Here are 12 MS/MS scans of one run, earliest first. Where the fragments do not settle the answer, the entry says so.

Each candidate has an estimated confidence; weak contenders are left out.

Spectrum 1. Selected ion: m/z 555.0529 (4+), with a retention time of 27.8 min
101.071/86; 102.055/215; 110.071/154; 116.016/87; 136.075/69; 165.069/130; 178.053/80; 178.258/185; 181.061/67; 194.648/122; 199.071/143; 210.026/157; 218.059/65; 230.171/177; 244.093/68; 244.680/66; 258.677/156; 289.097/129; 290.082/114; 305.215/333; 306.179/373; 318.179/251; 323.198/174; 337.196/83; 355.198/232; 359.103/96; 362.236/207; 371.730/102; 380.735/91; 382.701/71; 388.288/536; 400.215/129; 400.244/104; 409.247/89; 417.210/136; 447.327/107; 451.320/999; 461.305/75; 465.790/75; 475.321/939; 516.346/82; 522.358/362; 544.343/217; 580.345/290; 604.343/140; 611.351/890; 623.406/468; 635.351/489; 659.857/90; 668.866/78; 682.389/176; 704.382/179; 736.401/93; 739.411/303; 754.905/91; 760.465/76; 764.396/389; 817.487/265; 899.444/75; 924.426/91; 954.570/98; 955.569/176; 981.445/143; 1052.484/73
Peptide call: M(ox)K(tmtpro)ETAENYLGHTAK(tmtpro) - firm, 99%
Modifications: oxidation on M1, a TMTpro tag on K2 and a TMTpro tag on K14
Molecular formula: C84[13C]14H159N21[15N]4O30S
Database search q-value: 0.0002
Neutral mass: 2216.182 Da
Assignments:
101.071/86 none; 102.055/215 imm(E); 110.071/154 imm(H); 116.016/87 none; 136.075/69 imm(Y); 165.069/130 none; 178.053/80 none; 178.258/185 none; 181.061/67 none; 194.648/122 none; 199.071/143 none; 210.026/157 none; 218.059/65 none; 230.171/177 none; 244.093/68 none; 244.680/66 none; 258.677/156 none; 289.097/129 none; 290.082/114 none; 305.215/333 intact tag; 306.179/373 none; 318.179/251 none; 323.198/174 none; 337.196/83 none; 355.198/232 b3++; 359.103/96 none; 362.236/207 none; 371.730/102 y4-H2O++; 380.735/91 y4++; 382.701/71 none; 388.288/536 none; 400.215/129 none; 400.244/104 y5-H2O++; 409.247/89 y5++; 417.210/136 none; 447.327/107 none; 451.320/999 y1; 461.305/75 none; 465.790/75 y6++; 475.321/939 none; 516.346/82 b2-CH4SO; 522.358/362 y2; 544.343/217 none; 580.345/290 b2; 604.343/140 y8++; 611.351/890 none; 623.406/468 y3; 635.351/489 none; 659.857/90 y9-H2O++; 668.866/78 y9++; 682.389/176 none; 704.382/179 y10++; 736.401/93 none; 739.411/303 none; 754.905/91 y11++; 760.465/76 y4; 764.396/389 none; 817.487/265 y5; 899.444/75 none; 924.426/91 none; 954.570/98 none; 955.569/176 none; 981.445/143 none; 1052.484/73 none

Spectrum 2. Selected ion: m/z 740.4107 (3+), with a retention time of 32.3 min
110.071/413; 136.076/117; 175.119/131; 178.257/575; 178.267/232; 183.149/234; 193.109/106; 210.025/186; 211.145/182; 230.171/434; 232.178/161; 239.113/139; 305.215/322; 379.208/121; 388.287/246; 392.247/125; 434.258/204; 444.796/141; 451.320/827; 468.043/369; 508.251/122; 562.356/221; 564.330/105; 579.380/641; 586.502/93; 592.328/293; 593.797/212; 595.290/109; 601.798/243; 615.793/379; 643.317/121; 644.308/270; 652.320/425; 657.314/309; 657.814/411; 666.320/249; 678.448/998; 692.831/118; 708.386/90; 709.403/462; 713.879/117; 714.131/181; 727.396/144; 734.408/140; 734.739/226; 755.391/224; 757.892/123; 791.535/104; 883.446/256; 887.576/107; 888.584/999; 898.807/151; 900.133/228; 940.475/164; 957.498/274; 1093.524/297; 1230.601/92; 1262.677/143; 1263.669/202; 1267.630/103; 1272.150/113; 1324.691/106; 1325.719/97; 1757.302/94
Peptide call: (tmtpro)-EGTYQGH(ox)HTPIVQK(tmtpro) - fair, 70%
Neutral mass: 2218.210 Da
Assignments:
110.071/413 imm(H); 136.076/117 imm(Y); 175.119/131 none; 178.257/575 none; 178.267/232 none; 183.149/234 int PI-CO; 193.109/106 none; 210.025/186 none; 211.145/182 int PI; 230.171/434 none; 232.178/161 none; 239.113/139 int HT; 305.215/322 intact tag; 379.208/121 none; 388.287/246 none; 392.247/125 none; 434.258/204 b1; 444.796/141 y5++; 451.320/827 y1; 468.043/369 none; 508.251/122 none; 562.356/221 y2-NH3; 564.330/105 a3; 579.380/641 y2; 586.502/93 none; 592.328/293 b3; 593.797/212 none; 595.290/109 none; 601.798/243 none; 615.793/379 b8++; 643.317/121 none; 644.308/270 none; 652.320/425 none; 657.314/309 b9-H2O++; 657.814/411 b9-H2O++ iso1; 666.320/249 b9++; 678.448/998 y3; 692.831/118 none; 708.386/90 none; 709.403/462 none; 713.879/117 none; 714.131/181 none; 727.396/144 a4; 734.408/140 prec-H2O+++; 734.739/226 prec-NH3+++; 755.391/224 b4; 757.892/123 none; 791.535/104 y4; 883.446/256 b5; 887.576/107 none; 888.584/999 y5; 898.807/151 none; 900.133/228 none; 940.475/164 b6; 957.498/274 none; 1093.524/297 b7; 1230.601/92 none; 1262.677/143 none; 1263.669/202 none; 1267.630/103 none; 1272.150/113 none; 1324.691/106 none; 1325.719/97 none; 1757.302/94 none

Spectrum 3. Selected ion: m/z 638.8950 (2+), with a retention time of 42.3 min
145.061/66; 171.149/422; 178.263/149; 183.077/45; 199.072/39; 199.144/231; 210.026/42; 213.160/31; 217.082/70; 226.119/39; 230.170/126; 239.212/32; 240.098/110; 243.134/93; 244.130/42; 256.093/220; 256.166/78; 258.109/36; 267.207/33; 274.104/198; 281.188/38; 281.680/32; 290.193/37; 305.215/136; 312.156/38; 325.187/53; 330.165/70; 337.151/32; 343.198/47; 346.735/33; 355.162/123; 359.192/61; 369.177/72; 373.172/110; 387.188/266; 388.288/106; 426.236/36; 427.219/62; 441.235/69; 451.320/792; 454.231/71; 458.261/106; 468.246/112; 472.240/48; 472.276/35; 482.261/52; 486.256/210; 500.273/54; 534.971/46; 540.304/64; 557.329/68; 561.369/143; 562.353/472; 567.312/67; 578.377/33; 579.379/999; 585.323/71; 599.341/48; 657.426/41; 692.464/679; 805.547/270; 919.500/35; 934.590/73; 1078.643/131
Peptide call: VVGSELIQK(tmtpro) - firm, 99%
Modifications: a TMTpro tag on K9
Molecular formula: C51[13C]7H102N12[15N]2O17
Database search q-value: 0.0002
Neutral mass: 1275.775 Da
Assignments:
145.061/66 int GS; 171.149/422 a2; 178.263/149 none; 183.077/45 none; 199.072/39 int SE-H2O; 199.144/231 b2; 210.026/42 none; 213.160/31 none; 217.082/70 int SE; 226.119/39 int VGS-H2O; 230.170/126 none; 239.212/32 none; 240.098/110 none; 243.134/93 int EL; 244.130/42 int VGS; 256.093/220 int GSE-H2O; 256.166/78 b3; 258.109/36 none; 267.207/33 none; 274.104/198 int GSE; 281.188/38 none; 281.680/32 none; 290.193/37 none; 305.215/136 intact tag; 312.156/38 int SEL-H2O; 325.187/53 b4-H2O; 330.165/70 int SEL; 337.151/32 none; 343.198/47 b4; 346.735/33 none; 355.162/123 none; 359.192/61 none; 369.177/72 none; 373.172/110 int VGSE; 387.188/266 int GSEL; 388.288/106 none; 426.236/36 none; 427.219/62 none; 441.235/69 none; 451.320/792 y1; 454.231/71 b5-H2O; 458.261/106 none; 468.246/112 none; 472.240/48 b5; 472.276/35 none; 482.261/52 none; 486.256/210 none; 500.273/54 none; 534.971/46 none; 540.304/64 none; 557.329/68 a6; 561.369/143 y2-H2O; 562.353/472 y2-NH3; 567.312/67 b6-H2O; 578.377/33 none; 579.379/999 y2; 585.323/71 b6; 599.341/48 none; 657.426/41 none; 692.464/679 y3; 805.547/270 y4; 919.500/35 none; 934.590/73 y5; 1078.643/131 y7

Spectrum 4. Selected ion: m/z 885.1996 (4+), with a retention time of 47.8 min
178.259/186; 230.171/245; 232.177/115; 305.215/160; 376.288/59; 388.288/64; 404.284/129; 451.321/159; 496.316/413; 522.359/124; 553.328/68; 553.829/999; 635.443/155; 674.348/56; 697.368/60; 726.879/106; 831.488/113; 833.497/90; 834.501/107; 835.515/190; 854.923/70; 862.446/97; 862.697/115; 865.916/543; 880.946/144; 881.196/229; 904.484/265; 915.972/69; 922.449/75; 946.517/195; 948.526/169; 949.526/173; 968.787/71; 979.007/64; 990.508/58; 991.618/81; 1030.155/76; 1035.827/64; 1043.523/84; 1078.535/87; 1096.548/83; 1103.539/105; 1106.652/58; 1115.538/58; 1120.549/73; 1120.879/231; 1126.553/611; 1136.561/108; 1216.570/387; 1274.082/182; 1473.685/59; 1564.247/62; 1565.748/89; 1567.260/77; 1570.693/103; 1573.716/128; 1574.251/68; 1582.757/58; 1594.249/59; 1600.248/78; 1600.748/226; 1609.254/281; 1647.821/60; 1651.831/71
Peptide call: (tmtpro)-VNK(tmtpro)EC(cam)C(cam)HGDLLEC(cam)ADDRAELAK(tmtpro) with a sodium ion in place of a proton (+21.982 Da) (unlocalised) - good, 90%
Neutral mass: 3536.769 Da
Assignments:
178.259/186 none; 230.171/245 none; 232.177/115 none; 305.215/160 intact tag; 376.288/59 a1; 388.288/64 none; 404.284/129 b1; 451.321/159 y1; 496.316/413 y6++; 522.359/124 y2; 553.328/68 none; 553.829/999 y7++; 635.443/155 y3; 674.348/56 none; 697.368/60 none; 726.879/106 y10++; 831.488/113 none; 833.497/90 none; 834.501/107 none; 835.515/190 none; 854.923/70 none; 862.446/97 none; 862.697/115 none; 865.916/543 b9++; 880.946/144 prec-NH3++++; 881.196/229 prec-NH3++++ iso1; 904.484/265 y13++; 915.972/69 none; 922.449/75 none; 946.517/195 none; 948.526/169 none; 949.526/173 none; 968.787/71 none; 979.007/64 b11++; 990.508/58 y15++; 991.618/81 y6; 1030.155/76 none; 1035.827/64 none; 1043.523/84 b12++; 1078.535/87 none; 1096.548/83 none; 1103.539/105 none; 1106.652/58 y7; 1115.538/58 none; 1120.549/73 none; 1120.879/231 none; 1126.553/611 none; 1136.561/108 none; 1216.570/387 b15++; 1274.082/182 b16++; 1473.685/59 none; 1564.247/62 none; 1565.748/89 none; 1567.260/77 none; 1570.693/103 none; 1573.716/128 none; 1574.251/68 none; 1582.757/58 none; 1594.249/59 none; 1600.248/78 none; 1600.748/226 none; 1609.254/281 none; 1647.821/60 none; 1651.831/71 none

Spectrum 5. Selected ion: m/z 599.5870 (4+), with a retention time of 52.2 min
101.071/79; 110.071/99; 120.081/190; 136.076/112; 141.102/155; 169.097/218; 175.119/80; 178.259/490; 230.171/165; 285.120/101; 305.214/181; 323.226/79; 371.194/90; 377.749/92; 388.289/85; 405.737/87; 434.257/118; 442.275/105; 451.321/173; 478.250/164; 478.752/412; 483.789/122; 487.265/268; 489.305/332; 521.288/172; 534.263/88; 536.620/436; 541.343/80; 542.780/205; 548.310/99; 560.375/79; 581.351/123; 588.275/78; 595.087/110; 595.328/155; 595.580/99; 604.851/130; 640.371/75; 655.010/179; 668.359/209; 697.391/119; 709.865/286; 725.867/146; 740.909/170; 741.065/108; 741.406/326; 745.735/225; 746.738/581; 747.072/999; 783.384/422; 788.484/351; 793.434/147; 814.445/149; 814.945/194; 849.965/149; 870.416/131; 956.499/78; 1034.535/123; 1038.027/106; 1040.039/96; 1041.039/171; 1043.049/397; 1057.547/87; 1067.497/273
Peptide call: no reliable match
Neutral mass: 2394.319 Da

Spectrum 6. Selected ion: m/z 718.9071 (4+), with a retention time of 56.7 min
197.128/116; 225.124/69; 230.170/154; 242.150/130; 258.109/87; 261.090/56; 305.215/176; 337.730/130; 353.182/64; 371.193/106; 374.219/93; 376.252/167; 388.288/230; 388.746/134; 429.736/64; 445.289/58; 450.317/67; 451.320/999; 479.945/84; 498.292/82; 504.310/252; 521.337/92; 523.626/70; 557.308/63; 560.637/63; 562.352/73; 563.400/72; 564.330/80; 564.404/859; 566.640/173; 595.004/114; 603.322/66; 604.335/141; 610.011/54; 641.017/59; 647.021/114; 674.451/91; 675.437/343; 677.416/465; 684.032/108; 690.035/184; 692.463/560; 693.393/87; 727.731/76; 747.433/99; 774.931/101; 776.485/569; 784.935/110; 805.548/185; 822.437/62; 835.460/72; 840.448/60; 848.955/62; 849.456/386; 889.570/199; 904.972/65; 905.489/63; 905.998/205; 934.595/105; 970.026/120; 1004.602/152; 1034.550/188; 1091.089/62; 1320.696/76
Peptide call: AQK(tmtpro)DEEK(tmtpro)MEIQEIQLK(tmtpro) - good, 90%
Modifications: a TMTpro tag on K3, a TMTpro tag on K7 and a TMTpro tag on K16
Molecular formula: C107[13C]21H217N25[15N]6O39S
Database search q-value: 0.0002
Neutral mass: 2871.599 Da
Assignments:
197.128/116 none; 225.124/69 none; 230.170/154 none; 242.150/130 int IQ; 258.109/87 int QE; 261.090/56 int ME; 305.215/176 intact tag; 337.730/130 none; 353.182/64 int EIQ-H2O; 371.193/106 int EIQ; 374.219/93 b4++; 376.252/167 none; 388.288/230 none; 388.746/134 none; 429.736/64 b5-H2O++; 445.289/58 none; 450.317/67 none; 451.320/999 y1; 479.945/84 b7+++; 498.292/82 none; 504.310/252 none; 521.337/92 none; 523.626/70 b8+++; 557.308/63 none; 560.637/63 none; 562.352/73 int EK(tmtpro); 563.400/72 none; 564.330/80 none; 564.404/859 y2; 566.640/173 b9+++; 595.004/114 none; 603.322/66 none; 604.335/141 b10+++; 610.011/54 none; 641.017/59 none; 647.021/114 b11+++; 674.451/91 y3-H2O; 675.437/343 y3-NH3; 677.416/465 none; 684.032/108 none; 690.035/184 b12+++; 692.463/560 y3; 693.393/87 int EK(tmtpro)M; 727.731/76 b13+++; 747.433/99 b4; 774.931/101 none; 776.485/569 none; 784.935/110 b8++; 805.548/185 y4; 822.437/62 int EEK(tmtpro)M; 835.460/72 none; 840.448/60 b9-H2O++; 848.955/62 none; 849.456/386 b9++; 889.570/199 none; 904.972/65 none; 905.489/63 none; 905.998/205 b10++; 934.595/105 y5; 970.026/120 b11++; 1004.602/152 none; 1034.550/188 b12++; 1091.089/62 b13++; 1320.696/76 none

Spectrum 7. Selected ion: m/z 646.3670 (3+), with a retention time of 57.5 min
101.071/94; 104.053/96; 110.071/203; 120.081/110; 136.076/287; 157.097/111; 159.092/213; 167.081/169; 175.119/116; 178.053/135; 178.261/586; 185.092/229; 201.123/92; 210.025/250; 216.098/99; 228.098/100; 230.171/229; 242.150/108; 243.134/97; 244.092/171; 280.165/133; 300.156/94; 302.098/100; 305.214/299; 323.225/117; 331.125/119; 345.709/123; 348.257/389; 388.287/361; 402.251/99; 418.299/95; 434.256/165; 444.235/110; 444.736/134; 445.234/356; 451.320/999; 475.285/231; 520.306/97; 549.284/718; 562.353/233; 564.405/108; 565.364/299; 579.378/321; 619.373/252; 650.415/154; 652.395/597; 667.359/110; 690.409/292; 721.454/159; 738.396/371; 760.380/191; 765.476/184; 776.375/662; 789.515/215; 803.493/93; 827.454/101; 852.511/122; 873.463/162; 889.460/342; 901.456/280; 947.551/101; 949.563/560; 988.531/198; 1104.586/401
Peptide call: (tmtpro)-EDP(ox)NLVPSISNK(tmtpro) - fair, 70%
Neutral mass: 1936.079 Da
Assignments:
101.071/94 none; 104.053/96 none; 110.071/203 none; 120.081/110 none; 136.076/287 none; 157.097/111 none; 159.092/213 none; 167.081/169 none; 175.119/116 none; 178.053/135 none; 178.261/586 none; 185.092/229 none; 201.123/92 none; 210.025/250 none; 216.098/99 none; 228.098/100 none; 230.171/229 none; 242.150/108 none; 243.134/97 none; 244.092/171 none; 280.165/133 none; 300.156/94 none; 302.098/100 none; 305.214/299 intact tag; 323.225/117 none; 331.125/119 none; 345.709/123 none; 348.257/389 none; 388.287/361 none; 402.251/99 none; 418.299/95 none; 434.256/165 b1; 444.235/110 none; 444.736/134 none; 445.234/356 none; 451.320/999 y1; 475.285/231 y6++; 520.306/97 none; 549.284/718 b2; 562.353/233 none; 564.405/108 none; 565.364/299 y2; 579.378/321 none; 619.373/252 none; 650.415/154 none; 652.395/597 y3; 667.359/110 none; 690.409/292 none; 721.454/159 none; 738.396/371 none; 760.380/191 none; 765.476/184 y4; 776.375/662 b4; 789.515/215 none; 803.493/93 none; 827.454/101 none; 852.511/122 y5; 873.463/162 none; 889.460/342 b5; 901.456/280 none; 947.551/101 none; 949.563/560 y6; 988.531/198 b6; 1104.586/401 none

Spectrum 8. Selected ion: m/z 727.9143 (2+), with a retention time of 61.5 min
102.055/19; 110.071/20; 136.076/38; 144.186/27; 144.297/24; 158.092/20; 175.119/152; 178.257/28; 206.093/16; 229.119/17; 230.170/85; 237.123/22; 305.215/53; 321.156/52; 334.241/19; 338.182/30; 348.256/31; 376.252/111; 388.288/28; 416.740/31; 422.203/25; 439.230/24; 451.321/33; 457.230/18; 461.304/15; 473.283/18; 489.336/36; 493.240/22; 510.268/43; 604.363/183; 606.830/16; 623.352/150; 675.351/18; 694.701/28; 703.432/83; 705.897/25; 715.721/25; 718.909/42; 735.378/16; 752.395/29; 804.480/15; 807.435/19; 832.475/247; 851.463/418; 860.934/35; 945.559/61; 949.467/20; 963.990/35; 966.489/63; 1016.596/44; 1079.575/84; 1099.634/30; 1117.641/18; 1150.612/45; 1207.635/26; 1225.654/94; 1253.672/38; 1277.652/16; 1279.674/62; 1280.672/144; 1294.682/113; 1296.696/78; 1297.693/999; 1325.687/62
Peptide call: (tmtpro)-ALDVEIATYR - firm, 99%
Modifications: a TMTpro tag on the N-terminus
Molecular formula: C59[13C]7H108N14[15N]2O20
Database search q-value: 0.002
Neutral mass: 1453.814 Da
Termini: one end was not made by the enzyme
Assignments:
102.055/19 imm(E); 110.071/20 none; 136.076/38 imm(Y); 144.186/27 none; 144.297/24 none; 158.092/20 y1-NH3; 175.119/152 y1; 178.257/28 none; 206.093/16 none; 229.119/17 int LD; 230.170/85 none; 237.123/22 none; 305.215/53 intact tag; 321.156/52 y2-NH3; 334.241/19 none; 338.182/30 y2; 348.256/31 a1; 376.252/111 b1; 388.288/28 none; 416.740/31 none; 422.203/25 y3-NH3; 439.230/24 y3; 451.321/33 none; 457.230/18 int LDVE; 461.304/15 none; 473.283/18 none; 489.336/36 b2; 493.240/22 y4-NH3; 510.268/43 y4; 604.363/183 b3; 606.830/16 none; 623.352/150 y5; 675.351/18 none; 694.701/28 none; 703.432/83 b4; 705.897/25 none; 715.721/25 none; 718.909/42 prec-H2O++; 735.378/16 none; 752.395/29 y6; 804.480/15 a5; 807.435/19 none; 832.475/247 b5; 851.463/418 y7; 860.934/35 none; 945.559/61 b6; 949.467/20 y8-NH3; 963.990/35 none; 966.489/63 y8; 1016.596/44 b7; 1079.575/84 y9; 1099.634/30 b8-H2O; 1117.641/18 b8; 1150.612/45 none; 1207.635/26 none; 1225.654/94 none; 1253.672/38 none; 1277.652/16 none; 1279.674/62 none; 1280.672/144 none; 1294.682/113 none; 1296.696/78 none; 1297.693/999 none; 1325.687/62 none

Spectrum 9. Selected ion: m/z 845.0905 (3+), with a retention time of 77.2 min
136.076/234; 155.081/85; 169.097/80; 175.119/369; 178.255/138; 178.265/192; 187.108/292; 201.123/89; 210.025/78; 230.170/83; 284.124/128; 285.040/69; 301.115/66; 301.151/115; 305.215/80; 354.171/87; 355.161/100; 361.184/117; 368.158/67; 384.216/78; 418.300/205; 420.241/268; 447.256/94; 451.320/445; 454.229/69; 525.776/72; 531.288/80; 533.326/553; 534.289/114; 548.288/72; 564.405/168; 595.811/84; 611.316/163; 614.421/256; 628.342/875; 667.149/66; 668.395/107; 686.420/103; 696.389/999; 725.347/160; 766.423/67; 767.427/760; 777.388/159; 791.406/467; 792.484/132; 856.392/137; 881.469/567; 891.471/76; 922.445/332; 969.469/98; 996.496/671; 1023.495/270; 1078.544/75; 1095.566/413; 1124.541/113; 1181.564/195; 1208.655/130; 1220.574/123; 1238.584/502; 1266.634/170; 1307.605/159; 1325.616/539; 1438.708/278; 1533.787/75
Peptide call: (tmtpro)-DLYANN(deam)VLSGGTTMYPGIADR - firm, 98%
Modifications: a TMTpro tag on the N-terminus and deamidation on N6
Molecular formula: C104[13C]7H174N26[15N]2O37S
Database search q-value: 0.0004
Neutral mass: 2532.250 Da
Assignments:
136.076/234 imm(Y); 155.081/85 int PG; 169.097/80 none; 175.119/369 y1; 178.255/138 none; 178.265/192 none; 187.108/292 none; 201.123/89 int LS; 210.025/78 none; 230.170/83 none; 284.124/128 none; 285.040/69 none; 301.115/66 int ANN(deam); 301.151/115 none; 305.215/80 intact tag; 354.171/87 none; 355.161/100 none; 361.184/117 y3; 368.158/67 none; 384.216/78 none; 418.300/205 none; 420.241/268 b1; 447.256/94 none; 451.320/445 none; 454.229/69 int PGIAD; 525.776/72 none; 531.288/80 y5; 533.326/553 b2; 534.289/114 none; 548.288/72 none; 564.405/168 none; 595.811/84 none; 611.316/163 y6-NH3; 614.421/256 none; 628.342/875 y6; 667.149/66 none; 668.395/107 a3; 686.420/103 none; 696.389/999 b3; 725.347/160 none; 766.423/67 none; 767.427/760 b4; 777.388/159 none; 791.406/467 y7; 792.484/132 none; 856.392/137 none; 881.469/567 b5; 891.471/76 none; 922.445/332 y8; 969.469/98 none; 996.496/671 b6; 1023.495/270 y9; 1078.544/75 b7-NH3; 1095.566/413 b7; 1124.541/113 y10; 1181.564/195 y11; 1208.655/130 b8; 1220.574/123 y12-H2O; 1238.584/502 y12; 1266.634/170 none; 1307.605/159 y13-H2O; 1325.616/539 y13; 1438.708/278 y14; 1533.787/75 none

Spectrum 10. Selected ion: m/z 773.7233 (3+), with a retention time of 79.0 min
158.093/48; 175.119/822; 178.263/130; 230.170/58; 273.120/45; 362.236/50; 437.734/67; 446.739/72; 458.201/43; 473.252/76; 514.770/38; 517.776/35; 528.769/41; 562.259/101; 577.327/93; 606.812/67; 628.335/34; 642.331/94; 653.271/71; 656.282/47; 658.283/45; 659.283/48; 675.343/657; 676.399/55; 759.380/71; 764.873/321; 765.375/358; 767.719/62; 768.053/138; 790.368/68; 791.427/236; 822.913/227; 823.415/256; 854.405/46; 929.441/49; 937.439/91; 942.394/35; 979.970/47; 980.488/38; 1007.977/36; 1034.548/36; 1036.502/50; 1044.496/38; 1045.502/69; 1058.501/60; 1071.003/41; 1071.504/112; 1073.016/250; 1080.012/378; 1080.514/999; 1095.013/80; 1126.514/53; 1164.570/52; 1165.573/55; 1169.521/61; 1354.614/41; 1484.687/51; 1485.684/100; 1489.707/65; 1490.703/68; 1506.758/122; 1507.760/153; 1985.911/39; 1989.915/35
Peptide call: not identified
Neutral mass: 2318.148 Da

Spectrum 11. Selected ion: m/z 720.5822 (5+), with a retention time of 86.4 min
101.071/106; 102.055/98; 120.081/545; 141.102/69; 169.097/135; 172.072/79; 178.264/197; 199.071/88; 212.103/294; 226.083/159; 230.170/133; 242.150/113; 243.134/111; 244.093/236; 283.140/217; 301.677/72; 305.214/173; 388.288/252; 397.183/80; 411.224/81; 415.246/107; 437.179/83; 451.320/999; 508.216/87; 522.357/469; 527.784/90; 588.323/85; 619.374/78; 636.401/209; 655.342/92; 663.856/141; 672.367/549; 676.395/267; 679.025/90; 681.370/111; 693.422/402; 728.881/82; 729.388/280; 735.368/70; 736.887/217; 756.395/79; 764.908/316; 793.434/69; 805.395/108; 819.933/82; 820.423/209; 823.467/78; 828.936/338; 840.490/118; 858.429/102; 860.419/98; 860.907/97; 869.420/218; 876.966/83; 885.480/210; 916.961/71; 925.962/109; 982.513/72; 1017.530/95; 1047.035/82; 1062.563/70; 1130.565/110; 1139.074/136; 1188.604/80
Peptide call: EESGK(tmtpro)MQGTLEDQIISANPLLEAFGNAK(tmtpro) - good, 90%
Modifications: a TMTpro tag on K5 and a TMTpro tag on K28
Molecular formula: C144[13C]14H258N36[15N]4O52S
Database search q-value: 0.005
Neutral mass: 3597.875 Da
Assignments:
101.071/106 imm(Q); 102.055/98 a1; 120.081/545 imm(F); 141.102/69 none; 169.097/135 none; 172.072/79 none; 178.264/197 none; 199.071/88 none; 212.103/294 none; 226.083/159 none; 230.170/133 none; 242.150/113 none; 243.134/111 none; 244.093/236 none; 283.140/217 int ANP; 301.677/72 none; 305.214/173 intact tag; 388.288/252 none; 397.183/80 none; 411.224/81 none; 415.246/107 none; 437.179/83 none; 451.320/999 y1; 508.216/87 none; 522.357/469 y2; 527.784/90 none; 588.323/85 none; 619.374/78 y3-NH3; 636.401/209 y3; 655.342/92 none; 663.856/141 none; 672.367/549 none; 676.395/267 y4-NH3; 679.025/90 none; 681.370/111 none; 693.422/402 y4; 728.881/82 none; 729.388/280 none; 735.368/70 none; 736.887/217 none; 756.395/79 none; 764.908/316 none; 793.434/69 none; 805.395/108 b12++; 819.933/82 none; 820.423/209 none; 823.467/78 y5-NH3; 828.936/338 none; 840.490/118 y5; 858.429/102 none; 860.419/98 b13-H2O++; 860.907/97 b13-NH3++; 869.420/218 b13++; 876.966/83 none; 885.480/210 none; 916.961/71 b14-H2O++; 925.962/109 b14++; 982.513/72 none; 1017.530/95 none; 1047.035/82 none; 1062.563/70 none; 1130.565/110 none; 1139.074/136 none; 1188.604/80 none

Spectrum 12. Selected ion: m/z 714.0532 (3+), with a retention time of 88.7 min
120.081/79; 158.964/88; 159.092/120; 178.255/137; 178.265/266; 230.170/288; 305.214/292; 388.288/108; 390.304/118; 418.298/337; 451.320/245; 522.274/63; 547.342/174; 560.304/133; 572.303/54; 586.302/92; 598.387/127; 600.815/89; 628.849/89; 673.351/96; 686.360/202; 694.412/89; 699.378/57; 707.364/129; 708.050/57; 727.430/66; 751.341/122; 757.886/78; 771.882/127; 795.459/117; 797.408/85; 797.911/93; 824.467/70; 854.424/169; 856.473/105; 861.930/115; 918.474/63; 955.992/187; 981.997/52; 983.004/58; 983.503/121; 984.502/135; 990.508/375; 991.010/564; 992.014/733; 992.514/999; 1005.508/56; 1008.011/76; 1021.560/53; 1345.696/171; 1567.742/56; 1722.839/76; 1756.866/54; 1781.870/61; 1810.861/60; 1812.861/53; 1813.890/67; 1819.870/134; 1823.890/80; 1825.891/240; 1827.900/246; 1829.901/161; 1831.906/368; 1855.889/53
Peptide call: no reliable match
Neutral mass: 2139.138 Da

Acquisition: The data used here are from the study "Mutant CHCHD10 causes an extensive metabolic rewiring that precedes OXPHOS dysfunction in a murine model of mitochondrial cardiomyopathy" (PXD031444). Taxonomy: Mus musculus. Sample conditions: material: heart. The protein sample was treated with trypsin for digestion. Instrument: Orbitrap Fusion Lumos (fragmentation by HCD).